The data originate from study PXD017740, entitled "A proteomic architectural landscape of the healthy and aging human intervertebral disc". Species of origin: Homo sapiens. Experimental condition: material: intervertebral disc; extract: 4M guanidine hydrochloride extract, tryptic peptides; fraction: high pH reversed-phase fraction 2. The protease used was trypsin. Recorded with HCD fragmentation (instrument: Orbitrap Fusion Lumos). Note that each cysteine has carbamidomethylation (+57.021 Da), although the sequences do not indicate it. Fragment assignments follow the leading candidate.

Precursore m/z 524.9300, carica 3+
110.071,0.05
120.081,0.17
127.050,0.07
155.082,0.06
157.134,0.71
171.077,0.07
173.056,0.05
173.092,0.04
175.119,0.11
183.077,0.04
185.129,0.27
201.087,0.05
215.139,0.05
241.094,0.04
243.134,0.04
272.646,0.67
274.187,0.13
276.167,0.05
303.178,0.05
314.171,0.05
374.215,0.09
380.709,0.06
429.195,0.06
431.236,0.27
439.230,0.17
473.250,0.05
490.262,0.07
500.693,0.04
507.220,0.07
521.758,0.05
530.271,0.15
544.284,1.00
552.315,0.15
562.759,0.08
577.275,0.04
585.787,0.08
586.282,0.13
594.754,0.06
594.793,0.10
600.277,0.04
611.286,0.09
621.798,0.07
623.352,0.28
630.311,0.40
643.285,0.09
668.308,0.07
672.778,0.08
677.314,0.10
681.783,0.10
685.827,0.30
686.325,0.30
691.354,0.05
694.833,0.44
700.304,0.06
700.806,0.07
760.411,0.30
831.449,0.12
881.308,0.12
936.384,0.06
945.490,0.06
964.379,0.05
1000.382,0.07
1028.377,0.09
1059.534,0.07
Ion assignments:
175.12,y1
276.17,y2
439.23,y3
552.32,y4
623.35,y5
760.41,y6
380.71,y6++
831.45,y7
945.49,y8
473.25,y8++
1059.53,y9
530.27,y9++
594.79,y10++
630.31,y11++
694.83,y12++
185.13,b2
314.17,b3
303.18,y5-H2O++
521.76,y9-NH3++
585.79,y10-H2O++
586.28,y10-NH3++
621.80,y11-NH3++
685.83,y12-H2O++
686.33,y12-NH3++
157.13,a2
173.09,int(EA-CO)
183.08,int(EA-H2O)
201.09,int(EA)
215.14,int(LE-CO)
243.13,int(LE)
110.07,imm H
First choice: ALEAENNAHAIYTR, probability 99%
Modifications: none
Molecular formula: C67H105N21O23
Precursor mass error: -0.7 ppm
Matched intensity: 54%
Bond coverage: 12 of 13
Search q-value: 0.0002
Protein match: Semaphorin-3E (SEMA3E, O15041)
Measured neutral mass: 1571.768 Da
Order not fixed by the main ion series: A1-L2